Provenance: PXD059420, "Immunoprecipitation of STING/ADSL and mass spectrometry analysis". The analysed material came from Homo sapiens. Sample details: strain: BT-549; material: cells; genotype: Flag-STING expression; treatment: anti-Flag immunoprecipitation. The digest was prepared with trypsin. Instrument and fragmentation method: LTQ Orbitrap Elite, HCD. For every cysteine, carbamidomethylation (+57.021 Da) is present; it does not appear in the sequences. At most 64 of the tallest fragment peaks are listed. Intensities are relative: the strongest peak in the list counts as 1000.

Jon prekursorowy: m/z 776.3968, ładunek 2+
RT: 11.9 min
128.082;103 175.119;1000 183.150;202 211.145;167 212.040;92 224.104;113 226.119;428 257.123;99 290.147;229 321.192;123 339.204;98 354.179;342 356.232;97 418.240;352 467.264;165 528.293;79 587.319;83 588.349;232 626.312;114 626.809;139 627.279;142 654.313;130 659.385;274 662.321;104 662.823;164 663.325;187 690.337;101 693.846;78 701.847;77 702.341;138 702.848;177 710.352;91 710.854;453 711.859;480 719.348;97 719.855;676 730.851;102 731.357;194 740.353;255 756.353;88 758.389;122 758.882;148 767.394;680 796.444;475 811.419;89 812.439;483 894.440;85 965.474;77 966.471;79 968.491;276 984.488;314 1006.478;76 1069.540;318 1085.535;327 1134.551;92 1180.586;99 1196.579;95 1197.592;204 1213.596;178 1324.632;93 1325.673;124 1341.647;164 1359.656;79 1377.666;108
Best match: LPQQTGDH(ox)AGIKDR, probability 60%
Measured neutral mass: 1550.779 Da
Peak annotations: {"175.119": "y1", "767.394": "prec-18^2", "719.855": "y13^2", "812.439": "y7", "710.854": "y13-18^2", "226.119": "int. PQ", "418.240": "y3", "354.179": "int. PQQ", "1085.535": "y10", "984.488": "y9", "659.385": "y6", "740.353": "b7", "588.349": "y5", "290.147": "y2", "183.150": "a2", "663.325": "y12-17^2+i", "1213.596": "y11", "211.145": "b2", "467.264": "b4", "1341.647": "y12", "662.823": "y12-17^2", "627.279": "int. PQQTGD", "321.192": "b3-18", "1377.666": "b13", "662.321": "y12-18^2", "257.123": "int. QQ", "339.204": "b3", "1196.579": "y11-17", "1324.632": "y12-17", "1134.551": "b11", "1359.656": "b13-18", "966.471": "y9-18"}